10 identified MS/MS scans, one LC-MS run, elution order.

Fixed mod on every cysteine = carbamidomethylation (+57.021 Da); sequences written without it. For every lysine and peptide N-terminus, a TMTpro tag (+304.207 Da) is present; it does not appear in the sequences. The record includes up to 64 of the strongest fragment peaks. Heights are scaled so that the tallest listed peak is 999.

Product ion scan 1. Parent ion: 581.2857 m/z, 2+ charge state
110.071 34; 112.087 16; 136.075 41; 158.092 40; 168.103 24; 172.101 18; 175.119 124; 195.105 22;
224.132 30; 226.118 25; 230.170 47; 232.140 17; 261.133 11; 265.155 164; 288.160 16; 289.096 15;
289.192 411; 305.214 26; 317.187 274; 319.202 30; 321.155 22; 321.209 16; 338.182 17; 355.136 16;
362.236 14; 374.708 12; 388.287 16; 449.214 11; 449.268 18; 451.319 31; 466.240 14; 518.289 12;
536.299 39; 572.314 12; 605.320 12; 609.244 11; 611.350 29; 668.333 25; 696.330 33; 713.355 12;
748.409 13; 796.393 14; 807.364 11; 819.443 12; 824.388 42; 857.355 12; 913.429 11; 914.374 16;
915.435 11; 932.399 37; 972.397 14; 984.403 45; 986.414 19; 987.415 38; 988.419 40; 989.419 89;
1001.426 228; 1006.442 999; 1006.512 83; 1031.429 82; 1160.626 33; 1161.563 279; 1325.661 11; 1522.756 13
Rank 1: GSSCQYR (0.90)
Intensity explained: 21%; Cleavages seen: 6 of 6; Measured neutral mass: 1160.557 Da; Order taken from the database: none
Fragment annotation:
m/z 175.119: y1 +R
m/z 338.182: y2 +Y
m/z 466.240: y3 +Q
m/z 362.236: b1 +G
m/z 449.268: b2 +S
m/z 536.299: b3 +S
m/z 696.330: b4 +C
m/z 824.388: b5 +Q
m/z 158.092: y1-NH3
m/z 321.155: y2-NH3
m/z 449.214: y3-NH3
m/z 609.244: y4-NH3
m/z 518.289: b3-H2O
m/z 807.364: b5-NH3
m/z 668.333: a4
m/z 796.393: a5
m/z 1161.563: p
m/z 112.087: Imm-R-NH3
m/z 136.075: Imm-Y
m/z 305.214: tag ion

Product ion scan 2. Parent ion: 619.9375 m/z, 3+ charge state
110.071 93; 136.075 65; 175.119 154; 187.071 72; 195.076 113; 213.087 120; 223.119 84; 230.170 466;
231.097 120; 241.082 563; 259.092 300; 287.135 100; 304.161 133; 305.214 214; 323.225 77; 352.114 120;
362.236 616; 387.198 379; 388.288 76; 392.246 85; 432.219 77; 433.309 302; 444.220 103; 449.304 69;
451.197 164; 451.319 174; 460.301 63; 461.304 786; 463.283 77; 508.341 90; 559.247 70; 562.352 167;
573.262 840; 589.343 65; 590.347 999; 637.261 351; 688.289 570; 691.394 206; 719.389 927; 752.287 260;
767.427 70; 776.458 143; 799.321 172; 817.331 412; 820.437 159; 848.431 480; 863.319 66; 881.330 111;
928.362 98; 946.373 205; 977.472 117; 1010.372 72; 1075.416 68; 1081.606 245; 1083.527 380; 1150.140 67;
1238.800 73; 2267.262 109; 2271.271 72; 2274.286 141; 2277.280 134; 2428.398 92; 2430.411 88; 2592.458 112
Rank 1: GVEEEEEDGEM[Oxidation]RE (0.99)
Intensity explained: 70%; Cleavages seen: 10 of 12; Measured neutral mass: 1856.791 Da; Order taken from the database: G9-E10, R12-E13
Fragment annotation:
m/z 304.161: y2 +RE
m/z 451.197: y3 +M[Oxidation]
m/z 637.261: y5 +GE
m/z 752.287: y6 +D
m/z 881.330: y7 +E
m/z 1010.372: y8 +E
m/z 362.236: b1 +G
m/z 461.304: b2 +V
m/z 590.347: b3 +E
m/z 719.389: b4 +E
m/z 848.431: b5 +E
m/z 977.472: b6 +E
m/z 287.135: y2-NH3
m/z 387.198: y3-CH4SO
m/z 573.262: y5-CH4SO
m/z 688.289: y6-CH4SO
m/z 817.331: y7-CH4SO
m/z 863.319: y7-H2O
m/z 946.373: y8-CH4SO
m/z 1075.416: y9-CH4SO
m/z 433.309: a2
m/z 562.352: a3
m/z 691.394: a4
m/z 820.437: a5
m/z 187.071: int GE
m/z 231.097: int EE-CO
m/z 241.082: int EE-H2O
m/z 259.092: int EE
m/z 305.214: tag ion

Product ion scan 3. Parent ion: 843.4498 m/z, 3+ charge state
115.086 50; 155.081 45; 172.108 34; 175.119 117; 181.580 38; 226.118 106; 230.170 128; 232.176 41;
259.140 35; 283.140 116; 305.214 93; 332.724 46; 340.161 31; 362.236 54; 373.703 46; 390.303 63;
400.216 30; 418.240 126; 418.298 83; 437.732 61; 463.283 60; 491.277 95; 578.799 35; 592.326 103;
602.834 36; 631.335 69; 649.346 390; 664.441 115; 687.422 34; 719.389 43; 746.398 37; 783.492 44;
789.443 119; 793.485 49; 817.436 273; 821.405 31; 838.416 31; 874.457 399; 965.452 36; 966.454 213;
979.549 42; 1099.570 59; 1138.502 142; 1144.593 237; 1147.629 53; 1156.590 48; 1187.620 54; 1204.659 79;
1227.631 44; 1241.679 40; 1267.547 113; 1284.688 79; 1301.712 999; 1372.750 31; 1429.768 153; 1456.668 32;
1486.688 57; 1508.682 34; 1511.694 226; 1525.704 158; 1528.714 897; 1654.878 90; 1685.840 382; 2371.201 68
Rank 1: GETGPAGPQGAPGPAGEEGKR (0.99)
Intensity explained: 53%; Cleavages seen: 16 of 20; Measured neutral mass: 2527.328 Da; Order taken from the database: P8-Q9, P14-A15, G16-E17, G19-K20
Fragment annotation:
m/z 175.119: y1 +R
m/z 664.441: y3 +GK
m/z 332.724: y3++
m/z 793.485: y4 +E
m/z 979.549: y6 +GE
m/z 1147.629: y8 +PA
m/z 1204.659: y9 +G
m/z 602.834: y9++
m/z 1301.712: y10 +P
m/z 1372.750: y11 +A
m/z 1429.768: y12 +G
m/z 1654.878: y14 +PQ
m/z 362.236: b1 +G
m/z 491.277: b2 +E
m/z 592.326: b3 +T
m/z 649.346: b4 +G
m/z 746.398: b5 +P
m/z 817.436: b6 +A
m/z 874.457: b7 +G
m/z 1099.570: b9 +PQ
m/z 1156.590: b10 +G
m/z 1227.631: b11 +A
m/z 1284.688: y10-NH3
m/z 631.335: b4-H2O
m/z 463.283: a2
m/z 789.443: a6
m/z 155.081: int GP
m/z 226.118: int PQ
m/z 283.140: int GPQ
m/z 340.161: int GPQG
m/z 305.214: tag ion

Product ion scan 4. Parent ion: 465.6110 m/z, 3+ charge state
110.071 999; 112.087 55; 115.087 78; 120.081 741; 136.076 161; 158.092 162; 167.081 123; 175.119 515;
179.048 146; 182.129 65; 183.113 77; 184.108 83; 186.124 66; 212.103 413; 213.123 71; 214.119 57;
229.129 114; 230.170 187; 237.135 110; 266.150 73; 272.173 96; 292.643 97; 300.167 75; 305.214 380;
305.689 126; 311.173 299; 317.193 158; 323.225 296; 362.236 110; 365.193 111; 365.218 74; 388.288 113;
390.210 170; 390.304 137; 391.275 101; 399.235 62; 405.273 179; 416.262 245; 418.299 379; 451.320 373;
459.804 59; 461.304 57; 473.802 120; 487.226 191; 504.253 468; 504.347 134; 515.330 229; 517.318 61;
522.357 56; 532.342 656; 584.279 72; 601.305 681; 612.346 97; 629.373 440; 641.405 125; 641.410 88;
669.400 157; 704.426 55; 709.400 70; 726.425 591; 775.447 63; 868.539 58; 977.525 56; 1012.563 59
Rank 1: LNHPNVVAAR (0.99)
Intensity explained: 54%; Cleavages seen: 8 of 9; Measured neutral mass: 1393.811 Da; Order taken from the database: none
Fragment annotation:
m/z 175.119: y1 +R
m/z 317.193: y3 +AA
m/z 416.262: y4 +V
m/z 515.330: y5 +V
m/z 629.373: y6 +N
m/z 726.425: y7 +P
m/z 977.525: y9 +NH
m/z 418.299: b1 +L
m/z 532.342: b2 +N
m/z 669.400: b3 +H
m/z 158.092: y1-NH3
m/z 229.129: y2-NH3
m/z 300.167: y3-NH3
m/z 399.235: y4-NH3
m/z 612.346: y6-NH3
m/z 709.400: y7-NH3
m/z 390.304: a1
m/z 504.347: a2
m/z 641.405: a3
m/z 184.108: int PN-CO
m/z 186.124: int NV-CO
m/z 212.103: int PN
m/z 214.119: int NV
m/z 311.173: int PNV
m/z 110.071: Imm-H
m/z 112.087: Imm-R-NH3
m/z 305.214: tag ion

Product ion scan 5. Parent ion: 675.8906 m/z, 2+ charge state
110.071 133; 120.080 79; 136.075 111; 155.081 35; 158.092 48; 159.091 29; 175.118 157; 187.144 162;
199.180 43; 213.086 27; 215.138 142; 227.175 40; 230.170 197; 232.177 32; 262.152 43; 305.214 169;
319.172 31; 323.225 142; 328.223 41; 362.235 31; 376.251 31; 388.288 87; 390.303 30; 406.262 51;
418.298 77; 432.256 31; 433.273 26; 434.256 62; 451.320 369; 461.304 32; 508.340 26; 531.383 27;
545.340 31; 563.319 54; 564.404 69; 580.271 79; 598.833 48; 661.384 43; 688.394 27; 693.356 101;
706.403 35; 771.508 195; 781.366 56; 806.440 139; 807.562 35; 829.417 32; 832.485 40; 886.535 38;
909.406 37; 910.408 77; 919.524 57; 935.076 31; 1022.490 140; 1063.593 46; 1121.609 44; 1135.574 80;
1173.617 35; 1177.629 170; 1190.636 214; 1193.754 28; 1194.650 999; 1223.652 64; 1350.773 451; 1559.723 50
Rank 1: CDIIIISGR (0.90)
Intensity explained: 25%; Cleavages seen: 7 of 8; Measured neutral mass: 1349.767 Da; Order taken from the database: S7-G8
Fragment annotation:
m/z 175.118: y1 +R
m/z 319.172: y3 +SG
m/z 432.256: y4 +I
m/z 545.340: y5 +I
m/z 771.508: y7 +II
m/z 886.535: y8 +D
m/z 580.271: b2 +CD
m/z 693.356: b3 +I
m/z 806.440: b4 +I
m/z 919.524: b5 +I
m/z 158.092: y1-NH3
m/z 1350.773: p
m/z 305.214: tag ion

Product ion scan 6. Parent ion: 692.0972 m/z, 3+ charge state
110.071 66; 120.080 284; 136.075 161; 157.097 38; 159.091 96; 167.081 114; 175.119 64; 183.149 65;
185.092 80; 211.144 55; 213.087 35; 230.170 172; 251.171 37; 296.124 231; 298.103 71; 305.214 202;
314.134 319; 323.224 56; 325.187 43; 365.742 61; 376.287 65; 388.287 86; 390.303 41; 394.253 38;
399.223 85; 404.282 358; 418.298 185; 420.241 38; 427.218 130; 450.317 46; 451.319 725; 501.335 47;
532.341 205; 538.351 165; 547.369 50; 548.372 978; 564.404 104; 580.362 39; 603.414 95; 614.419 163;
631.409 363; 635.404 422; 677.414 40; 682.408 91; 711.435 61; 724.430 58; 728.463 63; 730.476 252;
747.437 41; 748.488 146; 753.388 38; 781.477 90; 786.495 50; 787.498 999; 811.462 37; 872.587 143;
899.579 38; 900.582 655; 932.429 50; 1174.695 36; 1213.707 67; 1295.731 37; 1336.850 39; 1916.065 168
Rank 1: LNVVGIPSEIISPK (0.99)
Intensity explained: 67%; Cleavages seen: 11 of 13; Measured neutral mass: 2073.270 Da; Order taken from the database: P7-E9
Fragment annotation:
m/z 451.319: y1 +K
m/z 548.372: y2 +P
m/z 635.404: y3 +S
m/z 748.488: y4 +I
m/z 1174.695: y8
m/z 418.298: b1 +L
m/z 532.341: b2 +N
m/z 631.409: b3 +V
m/z 730.476: b4 +V
m/z 787.498: b5 +G
m/z 900.582: b6 +I
m/z 1213.707: b9 +PSE
m/z 365.742: y4-H2O++
m/z 390.303: a1
m/z 603.414: a3
m/z 872.587: a6
m/z 157.097: int VG
m/z 167.081: int PS-H2O
m/z 183.149: int IP-CO
m/z 185.092: int PS
m/z 211.144: int IP
m/z 296.124: int PSE-H2O
m/z 314.134: int PSE
m/z 427.218: int IPSE
m/z 305.214: tag ion
Apparently also in the isolation window: VPLNQFDFSWSK, charge 3, m/z 692.72; its peaks: b2 501.335, y2 538.351, b3 614.419, y3 724.430, b4 728.463, y4 811.462

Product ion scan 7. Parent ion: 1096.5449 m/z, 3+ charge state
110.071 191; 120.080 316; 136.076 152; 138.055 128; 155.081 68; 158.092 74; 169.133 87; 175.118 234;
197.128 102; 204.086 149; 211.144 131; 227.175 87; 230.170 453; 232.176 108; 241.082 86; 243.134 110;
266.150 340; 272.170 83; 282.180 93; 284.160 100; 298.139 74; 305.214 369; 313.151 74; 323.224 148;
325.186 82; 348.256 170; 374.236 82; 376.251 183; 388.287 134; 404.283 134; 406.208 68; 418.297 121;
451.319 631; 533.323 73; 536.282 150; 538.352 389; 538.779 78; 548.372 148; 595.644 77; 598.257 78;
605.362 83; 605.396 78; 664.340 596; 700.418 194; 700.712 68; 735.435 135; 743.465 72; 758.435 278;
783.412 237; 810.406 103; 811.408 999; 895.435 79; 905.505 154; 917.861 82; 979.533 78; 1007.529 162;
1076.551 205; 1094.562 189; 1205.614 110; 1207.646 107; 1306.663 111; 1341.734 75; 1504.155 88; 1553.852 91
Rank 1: ACQFPVSLLEECSGVTDANFGYSK (0.99)
Intensity explained: 60%; Cleavages seen: 13 of 23; Measured neutral mass: 3286.613 Da; Order taken from the database: P5-V6, L9-V15, D17-N19, G21-Y22
Fragment annotation:
m/z 451.319: y1 +K
m/z 538.352: y2 +S
m/z 758.435: y4 +GY
m/z 905.505: y5 +F
m/z 1205.614: y8 +DAN
m/z 1306.663: y9 +T
m/z 376.251: b1 +A
m/z 536.282: b2 +C
m/z 664.340: b3 +Q
m/z 811.408: b4 +F
m/z 1007.529: b6 +PV
m/z 1094.562: b7 +S
m/z 1207.646: b8 +L
m/z 1076.551: b7-H2O
m/z 348.256: a1
m/z 783.412: a4
m/z 979.533: a6
m/z 169.133: int PV-CO
m/z 197.128: int PV
m/z 227.175: int LL
m/z 243.134: int LE
m/z 266.150: int PVS-H2O
m/z 284.160: int PVS
m/z 120.080: Imm-F
m/z 136.076: Imm-Y
m/z 305.214: tag ion

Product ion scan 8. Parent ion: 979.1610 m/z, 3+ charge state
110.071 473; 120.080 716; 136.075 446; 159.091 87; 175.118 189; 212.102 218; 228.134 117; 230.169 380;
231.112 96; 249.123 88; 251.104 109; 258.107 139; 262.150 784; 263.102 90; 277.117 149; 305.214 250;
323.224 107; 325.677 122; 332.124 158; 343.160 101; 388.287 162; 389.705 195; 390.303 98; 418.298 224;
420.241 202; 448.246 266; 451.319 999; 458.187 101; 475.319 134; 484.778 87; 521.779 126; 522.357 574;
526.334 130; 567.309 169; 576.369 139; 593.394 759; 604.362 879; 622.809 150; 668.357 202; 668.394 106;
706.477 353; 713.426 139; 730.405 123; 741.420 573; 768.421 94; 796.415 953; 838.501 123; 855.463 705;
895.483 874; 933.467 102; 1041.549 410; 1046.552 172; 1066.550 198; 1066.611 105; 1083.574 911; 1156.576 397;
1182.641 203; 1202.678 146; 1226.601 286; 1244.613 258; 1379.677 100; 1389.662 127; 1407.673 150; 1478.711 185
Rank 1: DFTQVFDSYAQFEESMIAAK (0.99)
Intensity explained: 48%; Cleavages seen: 13 of 19; Measured neutral mass: 2934.461 Da; Order taken from the database: F6-S8, Q11-F12, E13-M16
Fragment annotation:
m/z 451.319: y1 +K
m/z 522.357: y2 +A
m/z 593.394: y3 +A
m/z 706.477: y4 +I
m/z 1182.641: y8
m/z 420.241: b1 +D
m/z 567.309: b2 +F
m/z 668.357: b3 +T
m/z 796.415: b4 +Q
m/z 895.483: b5 +V
m/z 1244.613: b8 +FDS
m/z 1407.673: b9 +Y
m/z 1478.711: b10 +A
m/z 576.369: y3-NH3
m/z 1226.601: b8-H2O
m/z 1389.662: b9-H2O
m/z 768.421: a4
m/z 1379.677: a9
m/z 228.134: int QV
m/z 231.112: int FT-H2O
m/z 249.123: int FT
m/z 251.104: int SY
m/z 263.102: int FD
m/z 277.117: int FE
m/z 120.080: Imm-F
m/z 136.075: Imm-Y
m/z 305.214: tag ion

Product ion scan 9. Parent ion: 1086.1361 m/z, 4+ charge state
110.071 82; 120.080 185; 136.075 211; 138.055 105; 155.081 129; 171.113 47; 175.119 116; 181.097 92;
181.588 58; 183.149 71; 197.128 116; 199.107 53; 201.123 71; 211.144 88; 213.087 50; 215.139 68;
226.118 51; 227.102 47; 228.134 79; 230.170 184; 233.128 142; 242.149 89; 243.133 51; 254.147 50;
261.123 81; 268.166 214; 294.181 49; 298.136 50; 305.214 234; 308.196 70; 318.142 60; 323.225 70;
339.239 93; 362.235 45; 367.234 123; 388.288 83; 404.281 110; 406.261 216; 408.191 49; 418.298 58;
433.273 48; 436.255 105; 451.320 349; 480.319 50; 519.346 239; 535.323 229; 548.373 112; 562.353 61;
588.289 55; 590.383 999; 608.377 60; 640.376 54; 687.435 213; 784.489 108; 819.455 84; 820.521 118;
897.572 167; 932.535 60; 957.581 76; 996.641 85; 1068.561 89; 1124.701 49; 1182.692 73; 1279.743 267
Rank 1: TLAPPLVQITGPYFPTLPGLVLQVLEPPQHGALQK (0.90)
Intensity explained: 78%; Cleavages seen: 13 of 34; Measured neutral mass: 4340.515 Da; Order taken from the database: I9-E26, P28-Q29, G31-Q34
Fragment annotation:
m/z 451.320: y1 +K
m/z 820.521: y5
m/z 957.581: y6 +H
m/z 1182.692: y8 +PQ
m/z 1279.743: y9 +P
m/z 640.376: y9++
m/z 406.261: b1 +T
m/z 519.346: b2 +L
m/z 590.383: b3 +A
m/z 687.435: b4 +P
m/z 784.489: b5 +P
m/z 897.572: b6 +L
m/z 996.641: b7 +V
m/z 1124.701: b8 +Q
m/z 562.353: y2-NH3
m/z 155.081: int GP
m/z 171.113: int GL
m/z 181.097: int PT-H2O
m/z 183.149: int PL-CO
m/z 197.128: int IT-H2O
m/z 199.107: int PT
m/z 211.144: int PL
m/z 215.139: int IT
m/z 226.118: int PQ
m/z 227.102: int EP
m/z 228.134: int VQ
m/z 233.128: int PY-CO
m/z 242.149: int QI
m/z 243.133: int LE
m/z 261.123: int PY
m/z 268.166: int LPG
m/z 308.196: int PPL
m/z 318.142: int GPY
m/z 367.234: int PGLV
m/z 408.191: int PYF
m/z 480.319: int PGLVL
m/z 535.323: int PPLVQ
m/z 588.289: int PPQHGA
m/z 608.377: int PGLVLQ
m/z 110.071: Imm-H
m/z 120.080: Imm-F
m/z 136.075: Imm-Y
m/z 305.214: tag ion

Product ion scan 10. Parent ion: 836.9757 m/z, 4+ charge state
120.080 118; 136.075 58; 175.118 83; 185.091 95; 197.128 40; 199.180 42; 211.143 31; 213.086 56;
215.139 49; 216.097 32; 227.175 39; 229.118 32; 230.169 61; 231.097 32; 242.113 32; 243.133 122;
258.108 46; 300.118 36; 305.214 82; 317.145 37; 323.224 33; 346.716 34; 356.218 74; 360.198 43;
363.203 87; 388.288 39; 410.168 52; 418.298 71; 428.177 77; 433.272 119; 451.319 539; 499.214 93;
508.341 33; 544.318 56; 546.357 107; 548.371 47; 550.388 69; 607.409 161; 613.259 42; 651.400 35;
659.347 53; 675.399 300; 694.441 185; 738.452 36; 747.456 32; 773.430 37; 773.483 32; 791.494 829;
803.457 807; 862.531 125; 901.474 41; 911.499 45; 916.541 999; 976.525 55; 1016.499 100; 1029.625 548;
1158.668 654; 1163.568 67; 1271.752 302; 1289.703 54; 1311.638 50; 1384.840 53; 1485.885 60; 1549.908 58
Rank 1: QIEQLLELLTTEILNPDSQAPSGVK (0.99)
Intensity explained: 81%; Cleavages seen: 17 of 24; Measured neutral mass: 3343.874 Da; Order taken from the database: T11-N15, P16-Q19
Fragment annotation:
m/z 451.319: y1 +K
m/z 550.388: y2 +V
m/z 607.409: y3 +G
m/z 694.441: y4 +S
m/z 791.494: y5 +P
m/z 862.531: y6 +A
m/z 1289.703: y10
m/z 433.272: b1 +Q
m/z 546.357: b2 +I
m/z 675.399: b3 +E
m/z 803.457: b4 +Q
m/z 916.541: b5 +L
m/z 1029.625: b6 +L
m/z 1158.668: b7 +E
m/z 1271.752: b8 +L
m/z 1384.840: b9 +L
m/z 1485.885: b10 +T
m/z 773.483: y5-H2O
m/z 185.091: int PS
m/z 197.128: int LT-H2O
m/z 199.180: int LL-CO
m/z 213.086: int PD
m/z 215.139: int LT
m/z 216.097: int SQ
m/z 227.175: int LL
m/z 231.097: int TE
m/z 242.113: int PSG
m/z 243.133: int IE
m/z 258.108: int EQ
m/z 300.118: int PDS
m/z 356.218: int LLE
m/z 428.177: int PDSQ
m/z 499.214: int PDSQA
m/z 305.214: tag ion

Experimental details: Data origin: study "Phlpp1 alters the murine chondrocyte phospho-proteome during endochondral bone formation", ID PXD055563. Organism: Mus musculus. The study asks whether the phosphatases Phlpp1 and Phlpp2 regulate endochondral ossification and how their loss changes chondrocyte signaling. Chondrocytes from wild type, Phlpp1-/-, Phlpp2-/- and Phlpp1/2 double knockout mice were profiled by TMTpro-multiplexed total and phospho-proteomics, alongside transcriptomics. Conditions of this sample: material: chondrocytes; extract: total protein (unenriched); fraction: 06. The protease used was trypsin. Source instrument: Orbitrap Fusion Lumos.